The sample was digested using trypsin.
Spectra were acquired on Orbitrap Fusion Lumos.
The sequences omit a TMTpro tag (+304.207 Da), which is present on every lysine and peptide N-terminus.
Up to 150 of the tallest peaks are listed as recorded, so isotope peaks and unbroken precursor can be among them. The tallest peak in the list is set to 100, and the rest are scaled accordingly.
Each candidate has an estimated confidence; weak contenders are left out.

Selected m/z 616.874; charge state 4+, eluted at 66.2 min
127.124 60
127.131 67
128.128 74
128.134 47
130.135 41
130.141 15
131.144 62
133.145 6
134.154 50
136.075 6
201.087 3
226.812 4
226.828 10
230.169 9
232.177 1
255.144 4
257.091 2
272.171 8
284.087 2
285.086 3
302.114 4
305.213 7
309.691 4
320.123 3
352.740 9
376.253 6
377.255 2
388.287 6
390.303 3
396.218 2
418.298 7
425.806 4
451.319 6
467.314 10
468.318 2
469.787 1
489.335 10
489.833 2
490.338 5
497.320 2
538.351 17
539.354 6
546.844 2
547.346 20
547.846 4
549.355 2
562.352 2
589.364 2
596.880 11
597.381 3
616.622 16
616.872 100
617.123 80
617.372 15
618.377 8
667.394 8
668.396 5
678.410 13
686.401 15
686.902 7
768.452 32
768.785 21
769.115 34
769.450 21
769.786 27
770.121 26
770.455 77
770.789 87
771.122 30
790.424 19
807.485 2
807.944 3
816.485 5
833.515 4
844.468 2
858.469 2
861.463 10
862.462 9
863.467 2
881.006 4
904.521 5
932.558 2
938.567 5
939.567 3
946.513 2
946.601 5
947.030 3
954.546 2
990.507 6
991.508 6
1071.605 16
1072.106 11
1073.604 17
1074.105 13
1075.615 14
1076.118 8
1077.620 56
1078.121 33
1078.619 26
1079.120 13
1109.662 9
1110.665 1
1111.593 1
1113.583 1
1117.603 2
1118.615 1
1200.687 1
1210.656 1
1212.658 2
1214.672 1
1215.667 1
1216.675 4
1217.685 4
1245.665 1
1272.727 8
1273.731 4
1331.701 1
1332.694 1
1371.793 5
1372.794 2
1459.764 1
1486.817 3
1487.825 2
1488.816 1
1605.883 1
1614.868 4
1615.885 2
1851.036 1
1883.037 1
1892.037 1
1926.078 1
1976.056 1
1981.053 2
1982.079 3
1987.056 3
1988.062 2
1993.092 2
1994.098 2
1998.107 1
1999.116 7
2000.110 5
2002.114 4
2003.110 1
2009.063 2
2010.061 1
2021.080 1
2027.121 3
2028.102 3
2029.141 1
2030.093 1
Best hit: LKQDVYYLEKPR
Certainty: 99%
Mods: only the fixed ones | Explained intensity: 47% | Bond coverage: 10 of 11 | Neutral mass: 2463.467 Da
Marked peaks: parent(4+) = 616.872, parent(4+) iso1 = 617.123, reporter ion = 128.128, reporter ion = 127.131, reporter ion = 131.144, reporter ion = 127.124, reporter ion = 134.154, reporter ion = 128.134, reporter ion = 130.135, b(4)(2+) = 547.346, reporter ion = 130.141, parent(4+) iso2 = 617.372, y(8)(2+) = 686.401, b(6)(2+) = 678.410, b(5)(2+) = 596.880, y(3)(2+) = 352.740, y(6) = 1109.662, y(2) = 272.171, y(7) = 1272.727, b(1) = 418.298, intact tag = 305.213, y(8)(2+) iso1 = 686.902, reporter ion = 133.145, Y immonium = 136.075, y(8) = 1371.793, b(8)(2+) = 816.485, y(5) = 946.601, y(4) = 833.515, b(4)(2+) iso1 = 547.846, y(10) = 1614.868, y(7) iso1 = 1273.731, b(2)(2+) = 425.806, y(2)-NH3 = 255.144, b(9)(2+) = 881.006, b(5)(2+) iso1 = 597.381, y(9) = 1486.817, y(10)(2+) = 807.944, a(1) = 390.303, b(8)-H2O(2+) = 807.485, y(8) iso1 = 1372.794, y(9) iso1 = 1487.825, y(10) iso1 = 1615.885, y(6) iso1 = 1110.665, y(9) iso2 = 1488.816